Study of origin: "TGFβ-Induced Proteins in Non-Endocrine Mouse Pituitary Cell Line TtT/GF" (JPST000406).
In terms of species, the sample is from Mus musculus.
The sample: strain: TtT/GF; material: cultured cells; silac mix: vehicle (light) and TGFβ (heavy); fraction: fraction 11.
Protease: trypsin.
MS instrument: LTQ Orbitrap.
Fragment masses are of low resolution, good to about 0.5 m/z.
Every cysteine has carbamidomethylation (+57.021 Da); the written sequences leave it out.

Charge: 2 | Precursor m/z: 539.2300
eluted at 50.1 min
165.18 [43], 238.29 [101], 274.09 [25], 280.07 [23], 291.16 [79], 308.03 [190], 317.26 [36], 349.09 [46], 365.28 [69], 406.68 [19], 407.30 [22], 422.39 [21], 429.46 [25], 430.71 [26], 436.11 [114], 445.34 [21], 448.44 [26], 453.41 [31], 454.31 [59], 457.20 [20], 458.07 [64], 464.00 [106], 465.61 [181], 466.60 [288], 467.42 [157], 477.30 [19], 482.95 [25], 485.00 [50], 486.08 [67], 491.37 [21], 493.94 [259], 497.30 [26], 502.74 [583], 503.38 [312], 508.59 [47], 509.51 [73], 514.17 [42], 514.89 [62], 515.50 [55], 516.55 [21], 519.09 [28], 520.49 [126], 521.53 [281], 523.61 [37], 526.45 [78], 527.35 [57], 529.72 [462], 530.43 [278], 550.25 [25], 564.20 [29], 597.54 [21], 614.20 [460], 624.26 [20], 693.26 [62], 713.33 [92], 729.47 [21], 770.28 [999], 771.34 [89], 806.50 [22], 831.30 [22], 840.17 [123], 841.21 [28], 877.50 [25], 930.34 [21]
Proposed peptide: FCGVCTDGR[+6.0201]
Match confidence: confident, 99%
Theoretical neutral mass: 1076.4475 Da; Mass error: -1.9 ppm; Bonds covered: 6 of 8; Precursor neutral mass: 1076.445 Da
What each peak is:
165.18 [43] = n/a, 238.29 [101] = y2, 274.09 [25] = n/a, 280.07 [23] = a2, 291.16 [79] = n/a, 308.03 [190] = b2, 317.26 [36] = n/a, 349.09 [46] = n/a, 365.28 [69] = n/a, 406.68 [19] = n/a, 407.30 [22] = n/a, 422.39 [21] = n/a, 429.46 [25] = n/a, 430.71 [26] = n/a, 436.11 [114] = y4-H2O or a4, 445.34 [21] = n/a, 448.44 [26] = n/a, 453.41 [31] = n/a, 454.31 [59] = y4, 457.20 [20] = n/a, 458.07 [64] = n/a, 464.00 [106] = b4, 465.61 [181] = y8(2+), 466.60 [288] = n/a, 467.42 [157] = n/a, 477.30 [19] = n/a, 482.95 [25] = n/a, 485.00 [50] = n/a, 486.08 [67] = n/a, 491.37 [21] = n/a, 493.94 [259] = n/a, 497.30 [26] = n/a, 502.74 [583] = n/a, 503.38 [312] = n/a, 508.59 [47] = n/a, 509.51 [73] = n/a, 514.17 [42] = n/a, 514.89 [62] = n/a, 515.50 [55] = n/a, 516.55 [21] = n/a, 519.09 [28] = n/a, 520.49 [126] = n/a, 521.53 [281] = n/a, 523.61 [37] = n/a, 526.45 [78] = n/a, 527.35 [57] = n/a, 529.72 [462] = n/a, 530.43 [278] = p-H2O(2+), 550.25 [25] = n/a, 564.20 [29] = n/a, 597.54 [21] = n/a, 614.20 [460] = y5, 624.26 [20] = b5, 693.26 [62] = n/a, 713.33 [92] = y6, 729.47 [21] = n/a, 770.28 [999] = y7, 771.34 [89] = y7 isotope, 806.50 [22] = n/a, 831.30 [22] = n/a, 840.17 [123] = b7, 841.21 [28] = b7 isotope, 877.50 [25] = n/a, 930.34 [21] = y8